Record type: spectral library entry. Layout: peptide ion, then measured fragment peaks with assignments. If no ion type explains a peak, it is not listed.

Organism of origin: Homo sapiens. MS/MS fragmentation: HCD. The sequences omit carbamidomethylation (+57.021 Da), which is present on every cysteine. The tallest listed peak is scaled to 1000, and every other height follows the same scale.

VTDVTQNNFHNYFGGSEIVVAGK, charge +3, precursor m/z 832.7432
110.072 : 125 <imm H>, 120.081 : 324 <imm F>
129.102 : 169 <y1-H2O>, 130.086 : 110 <y1-NH3>
136.076 : 127 <imm Y>, 147.112 : 189 <y1>
173.128 : 930 <a2>, 183.113 : 270 <b2-H2O>
186.124 : 101 <y2-H2O>, 187.108 : 392 <y2-NH3>
189.087 : 130 <internal TD-CO>, 201.123 : 616 <b2>
204.134 : 479 <y2>, 215.139 : 180 <internal EI-CO>
217.082 : 382 <internal TD>, 230.114 : 97 <internal TQ>
243.134 : 133 <internal EI>, 275.171 : 682 <y3>
298.140 : 632 <b3-H2O>, 316.150 : 1000 <b3>
374.239 : 498 <y4>, 387.223 : 292 <a4>
415.219 : 122 <b4>, 417.198 : 112 <internal TDVT>
473.308 : 306 <y5>, 586.392 : 103 <y6>
739.376 : 104 <y14^2>, 859.492 : 102 <y9>
869.932 : 98 <y16^2>, 916.510 : 462 <y10>
926.954 : 157 <y17^2>, 927.453 : 223 <y17^2 M+1>
982.468 : 297 <y18-NH3^2>, 990.983 : 120 <y18^2>
1032.997 : 144 <y19-NH3^2>, 1041.506 : 662 <y19^2>
1063.576 : 308 <y11>, 1091.040 : 161 <y20^2>
1091.543 : 267 <y20^2 M+1>, 1148.552 : 458 <y21^2>
1226.642 : 158 <y12>, 1340.686 : 191 <y13>
1477.749 : 157 <y14>
Match confidence: almost certain, 99%

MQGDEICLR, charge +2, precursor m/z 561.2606
101.072 : 59 <imm Q>, 102.056 : 23 <imm E>
104.054 : 629 <imm M>, 175.120 : 106 <y1>
186.088 : 26 <internal QG>, 232.112 : 28 <a2>
243.081 : 147 <b2-NH3>, 245.078 : 27 <internal DE>
260.108 : 215 <b2>, 271.178 : 19 <y2-NH3>
284.088 : 21 <internal GDE-H2O>, 288.204 : 46 <y2>
301.115 : 11 <internal QGD>, 302.100 : 20 <internal GDE>
317.130 : 28 <b3>, 431.211 : 36 <y3-NH3>
448.236 : 189 <y3>, 486.733 : 163 <y8-H2O^2>
495.744 : 19 <y8^2>, 672.352 : 28 <y5-H2O>
690.363 : 196 <y5>, 805.391 : 91 <y6>
845.392 : 26 <y7-NH3>, 862.412 : 1000 <y7>
972.465 : 20 <y8-H2O>, 973.446 : 197 <y8-NH3>
990.472 : 130 <y8>
Match confidence: almost certain, 99%

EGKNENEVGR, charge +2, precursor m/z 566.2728
158.092 : 97 <y1-NH3>, 169.060 : 41 <b2-H2O>
175.118 : 92 <y1>, 215.114 : 63 <y2-NH3>
232.140 : 291 <y2>, 331.208 : 485 <y3>
411.202 : 73 <b4-H2O>, 460.248 : 104 <y4>
473.237 : 99 <y8^2>, 501.750 : 190 <y9^2>
557.268 : 641 <precursor-H2O^2>, 574.294 : 505 <y5>
685.318 : 70 <y6-H2O>, 703.339 : 505 <y6>
800.362 : 72 <y7-NH3>, 817.382 : 1000 <y7>
945.459 : 97 <y8>, 1002.497 : 408 <y9>
1131.534 : 346 <precursor>
Match confidence: almost certain, 99%

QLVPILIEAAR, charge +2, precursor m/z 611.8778
101.071 : 20 <a1>, 169.133 : 22 <internal VP-CO>
175.119 : 89 <y1>, 183.149 : 206 <internal PI-CO>
197.128 : 150 <internal VP>, 199.181 : 28 <internal IL-CO>
211.144 : 119 <internal PI>, 214.154 : 298 <a2>
224.139 : 280 <b2-H2O>, 225.123 : 67 <b2-NH3>
227.175 : 20 <internal IL>, 242.149 : 322 <b2>
317.192 : 65 <y3>, 323.207 : 125 <b3-H2O>
324.191 : 58 <b3-NH3>, 324.228 : 82 <internal PIL>
341.217 : 222 <b3>, 437.311 : 18 <internal PILI>
441.773 : 60 <y8^2>, 446.234 : 43 <y4>
559.319 : 115 <y5>, 566.353 : 20 <internal PILIE>
602.875 : 22 <precursor-H2O^2>, 603.372 : 24 <precursor-H2O^2 M+1>
672.403 : 234 <y6>, 785.484 : 65 <y7>
865.515 : 21 <y8-NH3>, 882.538 : 1000 <y8>
981.606 : 161 <y9>
Match confidence: almost certain, 99%